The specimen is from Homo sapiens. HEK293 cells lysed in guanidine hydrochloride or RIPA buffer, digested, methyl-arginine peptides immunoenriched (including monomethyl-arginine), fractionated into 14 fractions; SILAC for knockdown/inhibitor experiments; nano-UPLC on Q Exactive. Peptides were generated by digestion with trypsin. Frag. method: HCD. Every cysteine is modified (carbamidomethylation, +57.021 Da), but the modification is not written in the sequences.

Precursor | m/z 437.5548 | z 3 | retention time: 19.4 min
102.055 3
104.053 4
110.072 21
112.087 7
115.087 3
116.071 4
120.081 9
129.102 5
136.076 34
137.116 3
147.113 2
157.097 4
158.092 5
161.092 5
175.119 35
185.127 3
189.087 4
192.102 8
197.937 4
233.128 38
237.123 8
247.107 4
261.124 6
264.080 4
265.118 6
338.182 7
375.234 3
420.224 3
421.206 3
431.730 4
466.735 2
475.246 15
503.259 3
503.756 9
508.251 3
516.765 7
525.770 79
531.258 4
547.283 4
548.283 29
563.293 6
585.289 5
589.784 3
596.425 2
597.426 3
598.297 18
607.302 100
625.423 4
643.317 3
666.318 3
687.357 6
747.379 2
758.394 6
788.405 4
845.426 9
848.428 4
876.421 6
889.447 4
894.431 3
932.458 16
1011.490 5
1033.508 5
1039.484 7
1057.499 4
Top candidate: PYTSSARPFER
Probability correct: 0.99
Modified residues: none; Precursor error: +0.8 ppm; Explained intensity: 74%; Bonds covered: 6 of 10; Species: Homo sapiens; Observed mass: 1309.643 Da
Fragment ions: 607.302 y10^2, 525.770 y9^2, 233.128 a2, 175.119 y1, 136.076 immonium Y, 548.283 y4, 598.297 y10-H2O^2, 932.458 y8-NH3, 475.246 y8^2, 845.426 y7-NH3, 120.081 immonium F, 237.123 internal YT-CO, 516.765 y9-H2O^2, 112.087 immonium R-NH3, 687.357 y5-NH3, 261.124 b2, 758.394 y6-NH3, 265.118 internal YT, 1033.508 y9-NH3, 158.092 y1-NH3, 161.092 internal TS-CO, 531.258 y4-NH3, 189.087 internal TS, 247.107 internal YT-H2O, 431.730 y7^2, 102.055 immonium E, 466.735 y8-NH3^2